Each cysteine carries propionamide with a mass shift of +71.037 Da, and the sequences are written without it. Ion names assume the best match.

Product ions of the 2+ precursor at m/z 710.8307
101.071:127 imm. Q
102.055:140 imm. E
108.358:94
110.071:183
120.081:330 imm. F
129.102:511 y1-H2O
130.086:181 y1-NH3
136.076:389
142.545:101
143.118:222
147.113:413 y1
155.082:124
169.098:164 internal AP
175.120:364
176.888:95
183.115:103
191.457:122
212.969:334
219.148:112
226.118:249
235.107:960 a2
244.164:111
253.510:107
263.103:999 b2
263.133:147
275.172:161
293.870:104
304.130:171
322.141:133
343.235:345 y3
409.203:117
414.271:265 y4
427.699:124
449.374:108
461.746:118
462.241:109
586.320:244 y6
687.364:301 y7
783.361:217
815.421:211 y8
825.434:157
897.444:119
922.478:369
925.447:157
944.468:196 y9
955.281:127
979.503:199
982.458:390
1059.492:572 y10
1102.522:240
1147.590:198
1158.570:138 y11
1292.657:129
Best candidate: DFVDEQTGDAPVK [very strong]
PTMs: none
Chemical formula: C61H93N15O24
Monoisotopic mass: 1419.6518 Da
Mass error: -3.5 ppm
Share of listed intensity explained: 49%
Bond coverage: 9 of 12
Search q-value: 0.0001
Order not fixed by the main ion series: D1-F2, G8-D9, P11-V12

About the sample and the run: Taxon: Bos taurus. Experimental condition: strain: German Holstein; material: kidney cortex and medulla; medium: total mixed ration, 15% crude protein. Proteolytic enzyme: trypsin. Instrument used: Q Exactive HF.